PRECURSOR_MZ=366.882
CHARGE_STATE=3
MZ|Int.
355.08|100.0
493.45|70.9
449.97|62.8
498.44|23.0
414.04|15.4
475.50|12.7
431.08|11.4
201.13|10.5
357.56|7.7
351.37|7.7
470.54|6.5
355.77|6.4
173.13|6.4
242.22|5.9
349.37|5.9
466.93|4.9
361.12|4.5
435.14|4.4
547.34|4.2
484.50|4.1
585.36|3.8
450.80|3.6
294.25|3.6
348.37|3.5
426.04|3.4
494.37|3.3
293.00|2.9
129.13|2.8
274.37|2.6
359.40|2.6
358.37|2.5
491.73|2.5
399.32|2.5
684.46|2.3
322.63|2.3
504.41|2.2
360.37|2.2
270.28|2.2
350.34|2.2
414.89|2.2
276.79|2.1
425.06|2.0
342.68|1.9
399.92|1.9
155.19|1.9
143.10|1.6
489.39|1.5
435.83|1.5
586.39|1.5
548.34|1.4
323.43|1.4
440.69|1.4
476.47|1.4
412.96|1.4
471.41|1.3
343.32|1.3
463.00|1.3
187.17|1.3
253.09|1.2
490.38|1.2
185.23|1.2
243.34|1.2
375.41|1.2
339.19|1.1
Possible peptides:
1. LSTIHWLTK - 99%
Modifications: none | Molecular formula: C52H83N13O13 | Calculated mass: 1097.6233 Da | Intensity explained: 36% | Backbone bonds with an ion: 5 of 8 | Precursor neutral mass: 1097.624 Da | Stretches of unproven order: W6-K9
Explained peaks: y_1-18 (129.13), a_2 (173.13), b_2 (201.13), b_5^2 (276.79), y_6^2 (399.32), y_7^2 (449.97), y_8^2 (493.45), y_4 (547.34), y_4 M+1 (548.34), y_5 (684.46)

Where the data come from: Organism: Magallana gigas. Sample conditions: material: gill mitochondria; extract: phosphoprotein-enriched mitochondrial proteins. Protein digestion was performed with trypsin. Fragment masses are of low resolution, good to about 0.5 m/z.